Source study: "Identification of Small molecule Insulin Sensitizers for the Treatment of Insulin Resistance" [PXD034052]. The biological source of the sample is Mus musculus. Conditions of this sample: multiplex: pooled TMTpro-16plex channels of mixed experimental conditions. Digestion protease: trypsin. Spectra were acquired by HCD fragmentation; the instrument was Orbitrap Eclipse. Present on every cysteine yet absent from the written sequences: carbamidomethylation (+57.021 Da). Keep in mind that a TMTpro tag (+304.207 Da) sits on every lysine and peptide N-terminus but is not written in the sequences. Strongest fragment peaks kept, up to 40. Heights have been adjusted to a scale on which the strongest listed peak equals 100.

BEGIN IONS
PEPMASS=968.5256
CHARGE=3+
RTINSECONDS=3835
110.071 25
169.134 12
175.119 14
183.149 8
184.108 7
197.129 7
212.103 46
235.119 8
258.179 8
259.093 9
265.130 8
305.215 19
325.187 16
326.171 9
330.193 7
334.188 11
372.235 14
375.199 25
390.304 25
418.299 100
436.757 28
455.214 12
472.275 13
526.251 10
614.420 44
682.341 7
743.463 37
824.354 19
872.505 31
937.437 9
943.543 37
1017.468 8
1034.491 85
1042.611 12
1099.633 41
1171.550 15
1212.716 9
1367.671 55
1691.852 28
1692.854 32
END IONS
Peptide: LPVEEAVGIPNIPVHPIGYNDAER (confident)
Theoretical neutral mass: 2902.5513 Da | Precursor mass error: +1.2 ppm | Matched intensity: 90% | Cleavages seen: 15 of 23 | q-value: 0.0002 | Organism: Mus musculus | Observed mass: 2902.555 Da
Ion assignments: 175.119 -> y1+, 375.199 -> y3+, 824.354 -> y7+, 937.437 -> y8+, 1034.491 -> y9+, 1171.550 -> y10+, 1367.671 -> y12+, 1691.852 -> y15+, 418.299 -> b1+, 614.420 -> b3+, 743.463 -> b4+, 872.505 -> b5+, 943.543 -> b6+, 1042.611 -> b7+, 1099.633 -> b8+, 1212.716 -> b9+, 1017.468 -> y9-NH3+, 390.304 -> a1+, 169.134 -> int. PV-CO, 184.108 -> int. PN-CO, 197.129 -> int. PV, 212.103 -> int. PN, 235.119 -> int. HP, 259.093 -> int. EE, 325.187 -> int. IPN, 326.171 -> int. PVE, 334.188 -> int. PVH, 455.214 -> int. PVEE, 526.251 -> int. PVEEA, 110.071 -> immonium H, 305.215 -> intact tag, 1692.854 -> y15+ iso1